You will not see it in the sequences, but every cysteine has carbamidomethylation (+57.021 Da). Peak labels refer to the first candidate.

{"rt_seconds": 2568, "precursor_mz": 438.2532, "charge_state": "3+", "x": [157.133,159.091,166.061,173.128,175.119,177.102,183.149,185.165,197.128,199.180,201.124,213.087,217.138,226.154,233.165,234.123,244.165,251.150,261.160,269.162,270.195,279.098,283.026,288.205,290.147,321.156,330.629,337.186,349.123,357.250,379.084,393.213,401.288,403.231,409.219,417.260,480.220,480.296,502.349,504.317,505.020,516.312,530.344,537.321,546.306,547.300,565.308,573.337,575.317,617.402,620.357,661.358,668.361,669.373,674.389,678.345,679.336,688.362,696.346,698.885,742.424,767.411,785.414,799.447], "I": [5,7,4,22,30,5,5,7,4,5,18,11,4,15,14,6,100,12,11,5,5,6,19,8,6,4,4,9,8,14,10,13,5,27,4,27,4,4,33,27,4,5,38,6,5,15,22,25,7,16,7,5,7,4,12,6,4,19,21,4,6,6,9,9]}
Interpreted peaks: y(2) +PK = 244.165, y(3) +L = 357.250, y(4) +F = 504.317, y(5) +I = 617.402, y(7)²⁺ +GM = 403.231, b(2) +LH = 251.150, b(4) +TG = 409.219, b(6) +VG = 565.308, b(7) +M = 696.346, y(2)-H2O = 226.154, b(6)-H2O = 547.300, b(7)-H2O = 678.345
Best hit: LHTGVGMIFLPK, probability 99%
Monoisotopic mass: 1311.7373 Da | Error: +0.3 ppm | Bonds covered: 8 of 11 | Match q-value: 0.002

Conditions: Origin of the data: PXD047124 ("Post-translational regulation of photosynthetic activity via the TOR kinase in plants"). Biological source: Nicotiana benthamiana. Recorded for this sample: material: leaf; treatment: biotin labelling; time: 30 min; extract: streptavidin enrichment of biotinylated proteins. Digestion protease: trypsin. Run on Q Exactive, fragmented with HCD.